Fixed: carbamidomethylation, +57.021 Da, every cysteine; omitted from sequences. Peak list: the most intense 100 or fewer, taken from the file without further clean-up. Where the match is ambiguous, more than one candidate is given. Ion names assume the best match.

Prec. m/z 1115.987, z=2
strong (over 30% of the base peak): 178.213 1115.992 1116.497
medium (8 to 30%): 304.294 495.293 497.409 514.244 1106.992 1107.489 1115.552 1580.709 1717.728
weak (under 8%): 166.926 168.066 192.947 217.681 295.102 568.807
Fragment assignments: 495.293: y4; 1717.728: y14; 514.244: b5; 1106.992: precursor-H2O 2+; 1115.992: precursor 2+; 1107.489: precursor-H2O 2+ isotope; 1116.497: precursor 2+ isotope
First choice: GTFAHHDFSAEYEEDGKYK
Posterior probability: 60%

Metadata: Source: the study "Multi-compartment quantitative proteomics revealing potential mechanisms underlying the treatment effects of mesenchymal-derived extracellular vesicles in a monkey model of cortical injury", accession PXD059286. The origin of the sample is Macaca mulatta. Sample conditions: material: depleted plasma; health: cortical injury of primary motor cortex; time: 14 days after injury (before second infusion). Proteolysis: trypsin. Instrument used: Orbitrap Fusion Lumos. Fragmentation used: HCD.